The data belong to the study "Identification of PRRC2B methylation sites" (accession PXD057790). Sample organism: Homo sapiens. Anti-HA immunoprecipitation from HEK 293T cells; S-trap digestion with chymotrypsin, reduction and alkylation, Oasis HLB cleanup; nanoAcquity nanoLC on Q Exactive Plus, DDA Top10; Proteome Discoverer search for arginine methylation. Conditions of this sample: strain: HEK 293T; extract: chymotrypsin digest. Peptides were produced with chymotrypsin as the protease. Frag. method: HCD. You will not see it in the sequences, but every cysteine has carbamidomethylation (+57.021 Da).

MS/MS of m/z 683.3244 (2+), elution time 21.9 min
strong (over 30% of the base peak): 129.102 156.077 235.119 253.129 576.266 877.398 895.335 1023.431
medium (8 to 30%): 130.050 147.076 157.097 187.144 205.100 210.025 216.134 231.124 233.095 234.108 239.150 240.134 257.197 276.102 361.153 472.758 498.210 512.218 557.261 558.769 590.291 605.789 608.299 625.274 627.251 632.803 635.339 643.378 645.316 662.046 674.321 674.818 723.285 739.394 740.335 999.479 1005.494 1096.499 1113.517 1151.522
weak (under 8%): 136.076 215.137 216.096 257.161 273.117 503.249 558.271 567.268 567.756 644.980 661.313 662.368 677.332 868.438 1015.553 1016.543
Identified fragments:
y2 253.129
y7 877.398
y1 156.077
y2-H2O 235.119
b9 1113.517
b5-H2O 608.299
precursor-NH3²⁺ 674.818
a2 205.100
y6 740.335
precursor-H2O²⁺ 674.321
y5 627.251
b6 739.394
y8 1005.494
b2 233.095
b3 361.153
y4 498.210
y10²⁺ 632.803
b9²⁺ 557.261
b8 999.479
y9-NH3²⁺ 558.769
b10²⁺ 605.789
b9-NH3 1096.499
y9-H2O²⁺ 558.271
b7 868.438
int. QK 257.161
y8²⁺ 503.249
Leading candidate: TMQKHLEMNPH
Probability correct: 99%
Modified residues: none; Formula: C57H92N18O17S2; Precursor mass error: +1.0 ppm; Cleavages seen: 10 of 10; Organism: Homo sapiens; Residues whose order the peaks leave open: none